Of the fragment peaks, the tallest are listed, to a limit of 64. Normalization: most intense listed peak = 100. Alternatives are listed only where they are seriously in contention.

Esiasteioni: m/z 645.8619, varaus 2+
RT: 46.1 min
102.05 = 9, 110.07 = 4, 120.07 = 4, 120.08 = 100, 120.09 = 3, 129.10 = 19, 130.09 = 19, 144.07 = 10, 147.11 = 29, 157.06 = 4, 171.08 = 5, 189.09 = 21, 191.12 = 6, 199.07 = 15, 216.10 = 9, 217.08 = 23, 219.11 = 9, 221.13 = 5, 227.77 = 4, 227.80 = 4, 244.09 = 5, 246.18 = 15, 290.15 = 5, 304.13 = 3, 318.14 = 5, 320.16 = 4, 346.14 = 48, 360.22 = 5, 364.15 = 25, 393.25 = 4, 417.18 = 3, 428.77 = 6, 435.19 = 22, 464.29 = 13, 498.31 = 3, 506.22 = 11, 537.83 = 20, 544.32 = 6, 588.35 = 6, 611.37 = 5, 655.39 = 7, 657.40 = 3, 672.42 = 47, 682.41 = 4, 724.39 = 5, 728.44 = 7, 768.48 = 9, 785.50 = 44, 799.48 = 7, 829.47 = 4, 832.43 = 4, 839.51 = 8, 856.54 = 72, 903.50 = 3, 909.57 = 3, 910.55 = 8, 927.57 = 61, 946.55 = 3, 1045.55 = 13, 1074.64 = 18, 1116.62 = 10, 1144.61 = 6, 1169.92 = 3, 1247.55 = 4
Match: DTFAALGRVNVK
Confidence: 0.99
Chemical formula: C57H95N17O17; Monoisotopic mass: 1289.7092 Da; Precursor error: +0.0 ppm; Bonds covered: 10 of 11; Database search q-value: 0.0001; Species: Mus musculus; Neutral mass: 1289.709 Da
Fragment annotation: imm F (120.08), y1-H2O (129.10), y1-NH3 (130.09), y1 (147.11), a2 (189.09), internal FA-CO (191.12), b2-H2O (199.07), b2 (217.08), internal FA (219.11), y2 (246.18), internal FAA (290.15), internal TFA (320.16), b3-H2O (346.14), y3 (360.22), b3 (364.15), y7²⁺ (393.25), b4-H2O (417.18), y8²⁺ (428.77), b4 (435.19), y9²⁺ (464.29), b5 (506.22), y10²⁺ (537.83), y11²⁺ (588.35), y6-NH3 (655.39), y6 (672.42), y7-NH3 (768.48), y7 (785.50), b8 (832.43), y8-NH3 (839.51), y8 (856.54), y9-NH3 (910.55), y9 (927.57), b10 (1045.55), y10 (1074.64), a11 (1116.62), b11 (1144.61)

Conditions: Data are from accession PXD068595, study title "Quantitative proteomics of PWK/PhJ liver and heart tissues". Taxonomy: Mus musculus. Tissue powder lysed in guanidine hydrochloride, reduced, alkylated, trypsin digested, SPE desalted; nanoLC on 50 cm C18 column, Orbitrap Exploris 480, BoxCar DDA acquisition for individual samples; high-pH fractionated pooled library acquired by DDA. Digestion protease: trypsin. The instrument in this experiment was Orbitrap Exploris 480; ions were fragmented by HCD.